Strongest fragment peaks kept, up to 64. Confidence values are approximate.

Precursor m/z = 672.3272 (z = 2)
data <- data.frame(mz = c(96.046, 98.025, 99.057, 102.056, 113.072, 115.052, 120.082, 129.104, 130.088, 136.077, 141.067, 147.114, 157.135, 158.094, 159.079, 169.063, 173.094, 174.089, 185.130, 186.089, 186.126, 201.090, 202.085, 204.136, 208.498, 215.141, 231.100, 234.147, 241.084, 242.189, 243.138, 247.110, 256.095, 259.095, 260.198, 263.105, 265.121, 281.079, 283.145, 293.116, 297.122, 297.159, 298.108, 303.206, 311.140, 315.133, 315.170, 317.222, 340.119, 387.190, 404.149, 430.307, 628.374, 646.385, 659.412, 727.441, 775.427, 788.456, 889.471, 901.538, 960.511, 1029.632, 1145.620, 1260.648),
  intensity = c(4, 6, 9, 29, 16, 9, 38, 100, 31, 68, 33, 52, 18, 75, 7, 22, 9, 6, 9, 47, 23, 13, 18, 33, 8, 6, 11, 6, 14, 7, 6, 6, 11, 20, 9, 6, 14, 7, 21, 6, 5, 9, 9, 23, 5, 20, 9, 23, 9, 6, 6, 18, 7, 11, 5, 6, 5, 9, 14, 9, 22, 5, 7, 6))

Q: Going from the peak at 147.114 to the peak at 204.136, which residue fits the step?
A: Difference 57.022, in line with glycine (G) (residue mass 57.021).

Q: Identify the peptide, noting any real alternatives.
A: [Acetyl]-GYYTEEELLGK [firm, 99%]

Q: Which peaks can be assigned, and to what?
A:
m/z 129.104: y1-H2O
m/z 136.077: imm Y
m/z 147.114: y1
m/z 204.136: y2
m/z 130.088: y1-NH3
m/z 102.056: imm E
m/z 186.126: y2-H2O
m/z 317.222: y3
m/z 430.307: y4
m/z 263.105: b2